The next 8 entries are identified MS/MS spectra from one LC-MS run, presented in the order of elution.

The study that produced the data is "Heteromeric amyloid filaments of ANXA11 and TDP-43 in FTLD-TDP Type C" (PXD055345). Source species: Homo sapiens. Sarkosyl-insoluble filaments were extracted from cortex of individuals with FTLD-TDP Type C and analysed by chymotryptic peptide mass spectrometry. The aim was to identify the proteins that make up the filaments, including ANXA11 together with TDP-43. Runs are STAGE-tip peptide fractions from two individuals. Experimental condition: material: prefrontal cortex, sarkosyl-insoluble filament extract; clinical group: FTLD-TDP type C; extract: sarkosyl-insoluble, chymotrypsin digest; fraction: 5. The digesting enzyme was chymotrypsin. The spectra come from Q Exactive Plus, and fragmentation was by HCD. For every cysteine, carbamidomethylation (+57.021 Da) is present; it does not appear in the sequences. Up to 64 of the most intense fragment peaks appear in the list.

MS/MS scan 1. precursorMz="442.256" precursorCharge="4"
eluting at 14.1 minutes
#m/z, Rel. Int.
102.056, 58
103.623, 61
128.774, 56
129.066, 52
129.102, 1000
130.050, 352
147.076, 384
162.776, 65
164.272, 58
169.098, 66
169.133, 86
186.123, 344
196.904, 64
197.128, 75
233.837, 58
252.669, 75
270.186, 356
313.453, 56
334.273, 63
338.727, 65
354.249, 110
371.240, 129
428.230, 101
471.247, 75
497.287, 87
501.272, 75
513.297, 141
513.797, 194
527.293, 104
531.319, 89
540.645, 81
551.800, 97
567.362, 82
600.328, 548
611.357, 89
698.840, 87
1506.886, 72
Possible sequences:
* GKGKPVPTQGSRKGGALQ (probable)
Ion assignments: y1-H2O (129.066), y1-NH3 (130.050), y1 (147.076), b2-NH3 (169.098), b2 (186.123), b4 (371.240), y10(2+) (501.272), b17(3+) (540.645), y11(2+) (551.800), b6 (567.362), y12(2+) (600.328)

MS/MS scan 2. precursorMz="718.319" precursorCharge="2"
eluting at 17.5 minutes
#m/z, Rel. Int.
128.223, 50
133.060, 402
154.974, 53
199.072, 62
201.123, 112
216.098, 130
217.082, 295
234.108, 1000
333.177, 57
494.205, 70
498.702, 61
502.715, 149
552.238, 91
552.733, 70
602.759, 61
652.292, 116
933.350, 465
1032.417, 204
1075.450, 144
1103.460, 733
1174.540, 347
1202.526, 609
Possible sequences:
* STEDRDNDVAVTN (probable)
Ion assignments: y1 (133.060), VT internal (201.123), y2-H2O (216.098), y2-NH3 (217.082), y2 (234.108), y3 (333.177), b10(2+) (552.238), b12(2+) (652.292), b8 (933.350), b9 (1032.417), b10 (1103.460), a11 (1174.540), b11 (1202.526)

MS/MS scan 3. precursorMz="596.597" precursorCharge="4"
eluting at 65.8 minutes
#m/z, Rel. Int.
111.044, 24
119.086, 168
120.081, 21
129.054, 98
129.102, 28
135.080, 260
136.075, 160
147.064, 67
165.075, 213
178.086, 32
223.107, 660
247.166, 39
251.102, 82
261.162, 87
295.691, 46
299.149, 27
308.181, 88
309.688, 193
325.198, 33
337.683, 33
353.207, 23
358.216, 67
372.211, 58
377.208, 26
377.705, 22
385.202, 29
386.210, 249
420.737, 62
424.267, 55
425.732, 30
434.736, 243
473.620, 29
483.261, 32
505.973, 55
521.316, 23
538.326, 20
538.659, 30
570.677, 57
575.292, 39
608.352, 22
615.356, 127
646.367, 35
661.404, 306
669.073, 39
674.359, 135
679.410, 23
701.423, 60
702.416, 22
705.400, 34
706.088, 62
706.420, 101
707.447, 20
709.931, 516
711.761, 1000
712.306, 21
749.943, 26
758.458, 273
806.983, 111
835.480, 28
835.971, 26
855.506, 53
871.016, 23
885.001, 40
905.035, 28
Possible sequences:
* SYPARVPPPPPIARAVVPSKRQ (probable)
Ion assignments: imm(Y) (136.075), a2 (223.107), b2 (251.102), y5(2+) (308.181), PAR internal (325.198), b6(2+) (337.683), b7-H2O(2+) (377.208), b7(2+) (386.210), PARV internal (424.267), b8-H2O(2+) (425.732), b8(2+) (434.736), y13(3+) (473.620), b9(2+) (483.261), y14(3+) (505.973), PARVP internal (521.316), y15(3+) (538.326), y15(3+) 13C (538.659), y16(3+) (570.677), b5 (575.292), y5 (615.356), a6 (646.367), y12(2+) (661.404), b6 (674.359), y19(3+) (679.410), y13-NH3(2+) (701.423), y13(2+) (709.931), y20(3+) (711.761), y14-NH3(2+) (749.943), y14(2+) (758.458), y15(2+) (806.983), b16(2+) (835.480), y16(2+) (855.506), y17(2+) (905.035)

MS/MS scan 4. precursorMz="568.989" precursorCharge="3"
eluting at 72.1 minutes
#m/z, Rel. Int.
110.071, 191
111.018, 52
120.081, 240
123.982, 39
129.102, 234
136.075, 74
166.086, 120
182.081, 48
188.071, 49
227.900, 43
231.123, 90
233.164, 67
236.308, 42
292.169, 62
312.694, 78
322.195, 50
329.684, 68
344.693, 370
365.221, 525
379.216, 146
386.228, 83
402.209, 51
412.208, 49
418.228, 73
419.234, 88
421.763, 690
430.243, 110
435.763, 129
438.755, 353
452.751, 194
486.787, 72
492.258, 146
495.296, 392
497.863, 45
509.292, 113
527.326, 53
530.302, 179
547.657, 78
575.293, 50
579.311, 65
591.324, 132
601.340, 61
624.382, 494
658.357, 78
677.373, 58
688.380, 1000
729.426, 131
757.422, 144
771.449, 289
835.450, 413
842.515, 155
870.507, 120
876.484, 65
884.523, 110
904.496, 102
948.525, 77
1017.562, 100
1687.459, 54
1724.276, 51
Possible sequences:
* SRSAKAGVIFPVGRM(+15.99)L (confident)
Ion assignments: imm(F) (120.081), b6-H2O(2+) (292.169), y6-CH4SO(2+) (312.694), b7(2+) (329.684), y6(2+) (344.693), b8(2+) (379.216), y7-CH4SO(2+) (386.228), b4 (402.209), y7(2+) (418.228), b9(2+) (435.763), y4 (492.258), b10(2+) (509.292), y5-CH4SO (527.326), b5 (530.302), parent-CH4SO(3+) (547.657), y5 (591.324), b6 (601.340), y6-CH4SO (624.382), b7 (658.357), y6 (688.380), b8 (757.422), y7-CH4SO (771.449), y7 (835.450), a9 (842.515), b9 (870.507), y8 (948.525)

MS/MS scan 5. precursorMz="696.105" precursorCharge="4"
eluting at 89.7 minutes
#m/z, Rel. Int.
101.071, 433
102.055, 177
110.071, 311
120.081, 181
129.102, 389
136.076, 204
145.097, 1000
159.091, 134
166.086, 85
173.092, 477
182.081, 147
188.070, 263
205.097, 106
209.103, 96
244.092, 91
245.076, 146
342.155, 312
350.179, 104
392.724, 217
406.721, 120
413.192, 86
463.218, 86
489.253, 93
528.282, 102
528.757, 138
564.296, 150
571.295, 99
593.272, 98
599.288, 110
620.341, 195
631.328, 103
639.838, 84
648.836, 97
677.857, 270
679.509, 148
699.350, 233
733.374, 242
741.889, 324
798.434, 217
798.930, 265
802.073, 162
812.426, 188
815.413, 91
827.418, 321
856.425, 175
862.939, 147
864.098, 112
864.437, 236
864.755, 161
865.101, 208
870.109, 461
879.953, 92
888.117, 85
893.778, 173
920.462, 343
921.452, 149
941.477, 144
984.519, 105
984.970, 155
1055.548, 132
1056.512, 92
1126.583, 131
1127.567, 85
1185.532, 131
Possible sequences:
* TAQNRQLEDELQDLAAKKESVAHW as its M+1 isotope (confident)
Ion assignments: imm(Q) (101.071), imm(E) (102.055), imm(H) (110.071), a2 (145.097), imm(W) (159.091), b2 (173.092), y1 (205.097), AH internal (209.103), QD internal (244.092), ED internal (245.076), y2 (342.155), b6(2+) (350.179), b7(2+) (406.721), y3 (413.192), y9(2+) (528.282), b9(2+) (528.757), b5 (571.295), b10(2+) (593.272), y5 (599.288), y11(2+) (620.341), y12(2+) (677.857), b6 (699.350), y13-NH3(2+) (733.374), y13(2+) (741.889), y14(2+) (798.434), y14(2+) 13C (798.930), b7 (812.426), y21(3+) (827.418), y7 (856.425), y15(2+) (862.939), y22(3+) (870.109), y23(3+) (893.778), y16(2+) (920.462), b8 (941.477), y8 (984.519), y17(2+) (984.970), y9 (1055.548), b9 (1056.512), y10 (1126.583), b10 (1185.532)

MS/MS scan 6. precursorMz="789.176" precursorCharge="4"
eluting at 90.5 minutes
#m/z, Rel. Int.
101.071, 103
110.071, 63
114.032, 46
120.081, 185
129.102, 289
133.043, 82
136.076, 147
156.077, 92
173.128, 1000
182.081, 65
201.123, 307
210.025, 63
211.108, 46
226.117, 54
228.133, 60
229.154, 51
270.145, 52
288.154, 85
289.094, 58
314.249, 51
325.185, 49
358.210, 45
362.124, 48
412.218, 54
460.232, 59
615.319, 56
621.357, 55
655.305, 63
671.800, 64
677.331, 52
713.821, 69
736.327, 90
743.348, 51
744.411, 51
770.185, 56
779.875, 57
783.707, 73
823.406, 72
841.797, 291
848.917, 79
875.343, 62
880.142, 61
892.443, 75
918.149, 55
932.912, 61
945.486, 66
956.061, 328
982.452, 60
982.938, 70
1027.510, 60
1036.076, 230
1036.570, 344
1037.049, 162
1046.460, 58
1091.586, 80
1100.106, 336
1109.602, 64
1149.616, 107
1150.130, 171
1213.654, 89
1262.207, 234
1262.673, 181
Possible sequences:
* TVSIDNPGAVQCPVTQKPRLTRTAVPSFL as its M+1 isotope (probable)
Ion assignments: imm(Q) (101.071), imm(F) (120.081), imm(C(cam)) (133.043), a2 (173.128), b2 (201.123), PGA internal (226.117), VQ internal (228.133), b3-H2O (270.145), b3 (288.154), QC internal (289.094), PGAV internal (325.185), TQK internal (358.210), y23(3+) (841.797), y25(3+) (918.149), y17(2+) (956.061), y18(2+) (1036.076), y18(2+) 13C (1036.570), y19-NH3(2+) (1091.586), y19(2+) (1100.106), y22(2+) (1213.654), y23(2+) (1262.207)

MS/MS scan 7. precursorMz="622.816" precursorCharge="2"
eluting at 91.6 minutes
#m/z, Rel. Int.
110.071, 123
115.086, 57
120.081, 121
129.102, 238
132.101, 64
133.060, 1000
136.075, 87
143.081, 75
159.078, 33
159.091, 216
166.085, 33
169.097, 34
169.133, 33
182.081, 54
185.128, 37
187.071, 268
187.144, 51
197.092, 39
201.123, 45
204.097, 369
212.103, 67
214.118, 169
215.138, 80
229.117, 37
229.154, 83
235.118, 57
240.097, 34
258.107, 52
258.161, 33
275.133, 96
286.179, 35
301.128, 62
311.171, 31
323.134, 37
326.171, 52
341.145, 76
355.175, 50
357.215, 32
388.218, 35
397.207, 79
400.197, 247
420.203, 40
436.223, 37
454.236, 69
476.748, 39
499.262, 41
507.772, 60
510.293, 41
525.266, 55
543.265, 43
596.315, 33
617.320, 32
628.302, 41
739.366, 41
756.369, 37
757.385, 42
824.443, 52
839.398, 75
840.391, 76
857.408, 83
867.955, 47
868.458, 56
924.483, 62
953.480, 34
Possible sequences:
* VNWVQ(+0.98)QTLAAN (confident)
Ion assignments: AA-CO internal (115.086), y1 (133.060), AA internal (143.081), imm(W) (159.091), LA internal (185.128), y2-NH3 (187.071), TL-CO internal (187.144), b2-NH3 (197.092), VQ(+0.98)-CO internal (201.123), y2 (204.097), b2 (214.118), TL internal (215.138), VQ(+0.98) internal (229.117), y3-NH3 (258.107), y3 (275.133), NW internal (301.128), TLAA internal (357.215), y4 (388.218), b3 (400.197), b4 (499.262), y6 (617.320), b5 (628.302), b6 (756.369), b7-H2O (839.398), b7-NH3 (840.391), b7 (857.408), b8-NH3 (953.480)

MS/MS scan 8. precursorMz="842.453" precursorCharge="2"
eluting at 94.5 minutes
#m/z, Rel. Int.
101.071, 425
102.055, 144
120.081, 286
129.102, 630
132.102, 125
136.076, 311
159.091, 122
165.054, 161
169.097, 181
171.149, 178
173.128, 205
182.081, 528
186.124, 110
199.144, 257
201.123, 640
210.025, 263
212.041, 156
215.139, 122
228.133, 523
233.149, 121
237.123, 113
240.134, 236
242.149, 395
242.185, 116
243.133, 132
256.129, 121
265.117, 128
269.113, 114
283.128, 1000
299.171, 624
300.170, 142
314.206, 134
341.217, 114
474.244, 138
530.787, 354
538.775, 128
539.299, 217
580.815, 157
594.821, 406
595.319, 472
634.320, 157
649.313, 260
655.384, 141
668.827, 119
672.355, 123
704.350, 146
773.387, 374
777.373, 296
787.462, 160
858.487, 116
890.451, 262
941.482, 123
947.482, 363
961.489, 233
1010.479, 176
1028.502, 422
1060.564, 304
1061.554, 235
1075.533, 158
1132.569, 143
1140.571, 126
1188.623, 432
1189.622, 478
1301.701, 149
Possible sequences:
* INAIKDYELQLVTY as its M+1 isotope (confident)
Ion assignments: imm(Q) (101.071), imm(E) (102.055), imm(Y) (136.076), y1 (182.081), b2 (228.133), y2-H2O (265.117), y2 (283.128), b3 (299.171), LVT internal (314.206), QLV internal (341.217), b8(2+) (474.244), b9(2+) (530.787), b10(2+) (594.821), b10(2+) 13C (595.319), b8 (947.482), b9 (1060.564), b10 (1188.623), b10 13C (1189.622), b11 (1301.701)